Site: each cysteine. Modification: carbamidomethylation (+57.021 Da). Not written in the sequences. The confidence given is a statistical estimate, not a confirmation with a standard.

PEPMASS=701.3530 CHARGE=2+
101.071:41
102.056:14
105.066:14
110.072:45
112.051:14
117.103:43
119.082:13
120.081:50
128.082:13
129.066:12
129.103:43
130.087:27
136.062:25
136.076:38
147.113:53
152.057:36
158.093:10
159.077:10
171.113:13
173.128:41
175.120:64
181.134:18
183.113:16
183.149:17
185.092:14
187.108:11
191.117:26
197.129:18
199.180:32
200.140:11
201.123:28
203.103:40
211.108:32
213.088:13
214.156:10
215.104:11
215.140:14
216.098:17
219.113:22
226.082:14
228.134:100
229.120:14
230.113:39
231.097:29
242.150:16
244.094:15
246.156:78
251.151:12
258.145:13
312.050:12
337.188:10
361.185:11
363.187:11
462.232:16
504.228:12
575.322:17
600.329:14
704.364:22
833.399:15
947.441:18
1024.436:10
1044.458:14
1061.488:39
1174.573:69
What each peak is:
175.120  y1 +R
246.156  y2 +A
361.185  y3 +D
462.232  y4 +T
575.322  y5 +L
704.364  y6 +E
833.399  y7 +E
947.441  y8 +N
1061.488  y9 +N
1174.573  y10 +L
228.134  b2 +VQ
158.093  y1-NH3
1044.458  y9-NH3
211.108  b2-NH3
200.140  a2
101.071  Q immonium
102.056  E immonium
Peptide candidates:
  VQLNNEELTDAR (confidence 99%)
Molecular formula: C57H96N18O23; Share of listed intensity explained: 36%; Backbone bonds with an ion: 10 of 11; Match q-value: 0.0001; Protein: Leucine-rich PPR motif-containing protein, mitochondrial (mma-1, Q17974); Position in protein: 653-664; Protein's organism: Caenorhabditis elegans; Order not shown by the fragments: V1-Q2

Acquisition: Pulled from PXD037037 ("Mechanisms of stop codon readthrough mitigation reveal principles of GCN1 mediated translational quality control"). The study covers Caenorhabditis elegans and Homo sapiens. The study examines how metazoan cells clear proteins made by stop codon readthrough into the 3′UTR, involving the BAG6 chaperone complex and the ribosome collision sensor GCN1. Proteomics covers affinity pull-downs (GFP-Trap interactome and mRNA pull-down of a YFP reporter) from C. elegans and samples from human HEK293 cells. Digestion of the proteins employed trypsin. Fragment spectra were generated by HCD and measured on Q Exactive HF.